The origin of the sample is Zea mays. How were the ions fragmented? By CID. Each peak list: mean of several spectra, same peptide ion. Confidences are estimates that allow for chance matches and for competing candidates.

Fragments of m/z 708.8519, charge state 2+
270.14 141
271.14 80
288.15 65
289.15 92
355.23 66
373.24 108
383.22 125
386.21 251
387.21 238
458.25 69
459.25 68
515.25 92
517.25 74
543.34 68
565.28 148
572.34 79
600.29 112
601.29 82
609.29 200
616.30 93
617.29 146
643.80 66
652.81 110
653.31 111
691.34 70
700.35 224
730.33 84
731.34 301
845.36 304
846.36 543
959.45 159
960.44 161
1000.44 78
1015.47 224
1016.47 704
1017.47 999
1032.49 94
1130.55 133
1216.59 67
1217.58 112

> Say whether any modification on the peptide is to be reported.
Yes, the peptide is modified: deamidation on N8.

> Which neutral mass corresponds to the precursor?
The expression (m/z − 1.00728) × 2 evaluates to 1415.689 Da.

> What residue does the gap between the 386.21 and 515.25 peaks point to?
Gap 129.04: glutamate (E), residue mass 129.04.

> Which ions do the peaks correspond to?
386.21 y3, 515.25 y4, 616.30 y5, 731.34 y6, 846.36 y7, 959.45 y8, 1016.47 y9, 565.28 y10(2+), 1216.59 y11, 288.15 b3, 458.25 b5, 600.29 y11-NH3(2+), 643.80 y12-NH3(2+), 270.14 b3-H2O, 383.22 b4-H2O, 700.35 parent-NH3(2+), 960.44 y8 M+1

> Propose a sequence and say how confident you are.
LSSIGLDN[Deamidated]TEPNR
Reliability: high, 85%
Also possible: LSSIGLDNTEPN[Deamidated]R, very low, 15%

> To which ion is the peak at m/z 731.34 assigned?
Ion: y6. m/z: 731.34. Corresponds to the last 6 residues (NTEPNR), charge 1+.

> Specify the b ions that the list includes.
b3 and b5.

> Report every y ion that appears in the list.
y3, y4, y5, y6, y7, y8, y9, y10 and y11.